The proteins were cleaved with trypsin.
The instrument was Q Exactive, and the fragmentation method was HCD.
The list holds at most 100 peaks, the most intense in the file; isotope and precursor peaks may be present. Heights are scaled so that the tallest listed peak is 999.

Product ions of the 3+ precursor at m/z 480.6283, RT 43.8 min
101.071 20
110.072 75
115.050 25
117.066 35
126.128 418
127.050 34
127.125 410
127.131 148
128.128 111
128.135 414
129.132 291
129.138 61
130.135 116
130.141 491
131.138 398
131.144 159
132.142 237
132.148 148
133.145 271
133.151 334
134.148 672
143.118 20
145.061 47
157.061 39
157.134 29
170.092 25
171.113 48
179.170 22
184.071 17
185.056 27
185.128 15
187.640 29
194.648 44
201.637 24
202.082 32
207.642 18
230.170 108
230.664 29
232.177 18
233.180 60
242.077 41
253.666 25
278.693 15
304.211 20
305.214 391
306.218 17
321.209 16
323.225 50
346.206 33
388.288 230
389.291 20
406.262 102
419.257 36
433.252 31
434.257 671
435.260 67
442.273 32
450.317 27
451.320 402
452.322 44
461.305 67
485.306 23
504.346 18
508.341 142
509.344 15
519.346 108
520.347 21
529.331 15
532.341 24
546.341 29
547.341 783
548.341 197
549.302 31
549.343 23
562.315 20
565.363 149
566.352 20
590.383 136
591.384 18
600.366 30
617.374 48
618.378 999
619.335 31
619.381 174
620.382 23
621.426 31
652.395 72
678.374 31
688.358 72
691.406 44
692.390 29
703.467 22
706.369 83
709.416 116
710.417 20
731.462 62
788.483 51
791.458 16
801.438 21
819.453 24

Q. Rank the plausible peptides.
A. (tmtpro)-ELALGSNK(tmtpro) - secure

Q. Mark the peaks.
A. 117.066: internal GS-CO, 126.128: tag reporter, 127.050: internal GS-H2O, 127.125: tag reporter, 127.131: tag reporter, 128.128: tag reporter, 128.135: tag reporter, 129.132: tag reporter, 129.138: tag reporter, 130.135: tag reporter, 130.141: tag reporter, 131.138: tag reporter, 131.144: tag reporter, 132.142: tag reporter, 132.148: tag reporter, 133.145: tag reporter, 133.151: tag reporter, 134.148: tag reporter, 143.118: internal LG-CO, 145.061: internal GS, 157.134: internal LA-CO, 171.113: internal LG, 184.071: internal SN-H2O, 185.128: internal LA, 202.082: internal SN, 305.214: tag ion, 306.218: tag ion 13C, 346.206: y4-H2O^2, 406.262: a1, 434.257: b1, 435.260: b1 13C, 451.320: y1, 452.322: y1 13C, 519.346: a2, 520.347: a2 13C, 529.331: b2-H2O, 547.341: b2, 548.341: b2 13C, 549.343: b2 13C2, 565.363: y2, 590.383: a3, 591.384: a3 13C, 600.366: b3-H2O, 618.378: b3, 619.381: b3 13C, 620.382: b3 13C2, 652.395: y3, 691.406: y4-H2O, 692.390: y4-NH3, 703.467: a4, 709.416: y4, 710.417: y4 13C, 731.462: b4, 788.483: b5

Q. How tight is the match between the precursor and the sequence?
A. -0.7 ppm, based on a calculated m/z of 480.6286.

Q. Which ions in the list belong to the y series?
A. y1, y2, y3 and y4.